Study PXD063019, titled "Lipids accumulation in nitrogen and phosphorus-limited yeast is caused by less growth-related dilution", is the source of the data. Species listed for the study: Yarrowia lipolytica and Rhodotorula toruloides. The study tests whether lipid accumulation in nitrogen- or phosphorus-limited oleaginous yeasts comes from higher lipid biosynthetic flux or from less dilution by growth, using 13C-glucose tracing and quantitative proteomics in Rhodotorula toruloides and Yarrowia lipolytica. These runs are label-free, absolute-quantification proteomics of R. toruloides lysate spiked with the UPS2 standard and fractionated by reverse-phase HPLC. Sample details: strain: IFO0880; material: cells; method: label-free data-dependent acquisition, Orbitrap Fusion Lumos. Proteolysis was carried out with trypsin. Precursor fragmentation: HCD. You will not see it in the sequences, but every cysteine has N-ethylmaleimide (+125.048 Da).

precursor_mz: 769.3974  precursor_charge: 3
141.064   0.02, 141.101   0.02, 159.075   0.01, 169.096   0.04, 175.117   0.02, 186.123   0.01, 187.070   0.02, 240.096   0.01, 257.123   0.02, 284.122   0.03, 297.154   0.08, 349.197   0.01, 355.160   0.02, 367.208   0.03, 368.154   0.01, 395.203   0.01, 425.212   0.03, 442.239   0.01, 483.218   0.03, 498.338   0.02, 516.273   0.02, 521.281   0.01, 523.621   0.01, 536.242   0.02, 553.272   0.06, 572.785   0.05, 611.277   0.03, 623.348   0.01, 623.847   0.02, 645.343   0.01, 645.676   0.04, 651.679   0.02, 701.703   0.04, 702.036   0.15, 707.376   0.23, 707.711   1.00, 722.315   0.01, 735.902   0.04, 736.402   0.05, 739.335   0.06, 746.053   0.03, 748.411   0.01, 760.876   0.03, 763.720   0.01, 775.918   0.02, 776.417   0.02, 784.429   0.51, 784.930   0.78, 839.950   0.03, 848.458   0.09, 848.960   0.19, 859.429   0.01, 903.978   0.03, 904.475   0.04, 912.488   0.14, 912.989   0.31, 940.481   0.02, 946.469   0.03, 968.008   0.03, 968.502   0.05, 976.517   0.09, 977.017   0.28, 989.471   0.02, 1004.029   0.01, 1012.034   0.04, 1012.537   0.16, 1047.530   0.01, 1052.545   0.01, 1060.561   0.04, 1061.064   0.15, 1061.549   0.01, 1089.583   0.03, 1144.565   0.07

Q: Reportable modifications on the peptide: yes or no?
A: No, nothing to report.

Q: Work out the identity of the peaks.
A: 175.117 = y_1 +R, 521.281 = y_5, 748.411 = y_7 +NI, 1089.583 = y_10 +PML, 623.348 = y_11 2+ +R, 735.902 = y_13 2+ +PQ, 784.429 = y_14 2+ +P, 848.458 = y_15 2+ +Q, 912.488 = y_16 2+ +Q, 976.517 = y_17 2+ +Q, 1012.034 = y_18 2+ +A, 1060.561 = y_19 2+ +P, 707.376 = y_19 3+, 187.070 = b_2 +AD, 284.122 = b_3 +P, 355.160 = b_4 +A, 483.218 = b_5 +Q, 611.277 = b_6 +Q, 739.335 = b_7 +Q, 775.918 = y_14-NH3 2+, 839.950 = y_15-NH3 2+, 903.978 = y_16-NH3 2+, 968.008 = y_17-NH3 2+, 722.315 = b_7-NH3, 159.075 = a_2, 763.720 = precursor-NH3 3+, 297.154 = int. PAQ, 425.212 = int. PAQQ, 553.272 = int. PAQQQ, 736.402 = y_13 2+ 13C, 776.417 = y_14-NH3 2+ 13C, 784.930 = y_14 2+ 13C, 848.960 = y_15 2+ 13C, 904.475 = y_16-NH3 2+ 13C, 912.989 = y_16 2+ 13C, 968.502 = y_17-NH3 2+ 13C

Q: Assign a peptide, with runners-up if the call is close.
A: ADPAQQQPPQRPMLNIFGAAR (very high)